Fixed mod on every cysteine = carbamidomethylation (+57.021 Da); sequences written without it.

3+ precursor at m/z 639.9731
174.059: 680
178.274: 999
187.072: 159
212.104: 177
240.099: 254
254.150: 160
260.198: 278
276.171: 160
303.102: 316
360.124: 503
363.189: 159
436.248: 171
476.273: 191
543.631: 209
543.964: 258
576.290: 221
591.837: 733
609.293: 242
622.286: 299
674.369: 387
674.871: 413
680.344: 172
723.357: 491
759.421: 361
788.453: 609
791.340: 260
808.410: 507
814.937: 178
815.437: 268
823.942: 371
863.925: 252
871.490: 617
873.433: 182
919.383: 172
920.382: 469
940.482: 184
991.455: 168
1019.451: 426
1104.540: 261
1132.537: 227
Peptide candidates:
1. [Acetyl]-MEGISNFKT[Phospho]PSKLSEK | strong, 95%
Modified residues: acetylation on the N-terminus and phosphorylation on T9
Chemical formula: C80H133N20O30PS
Calculated mass: 1916.8955 Da
Share of listed intensity explained: 45%
Bond coverage: 7 of 15
Precursor neutral mass: 1916.897 Da
Order taken from the database: S5-T9, P10-K12, S14-K16
Identified fragments: 363.189 (y3), 476.273 (y4), 788.453 (y7), 723.357 (y12^2), 808.410 (y14^2), 174.059 (b1), 303.102 (b2), 360.124 (b3), 674.369 (y6-17), 871.490 (y8-98), 436.248 (y8-98^2), 759.421 (y14-98^2), 823.942 (y15-98^2), 863.925 (y15-18^2), 187.072 (int EG), 276.171 (int FK)

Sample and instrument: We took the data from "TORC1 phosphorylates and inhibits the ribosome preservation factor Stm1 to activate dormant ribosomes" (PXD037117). The study covers Saccharomyces cerevisiae and Homo sapiens. Acquisition instrument: Orbitrap Fusion Lumos.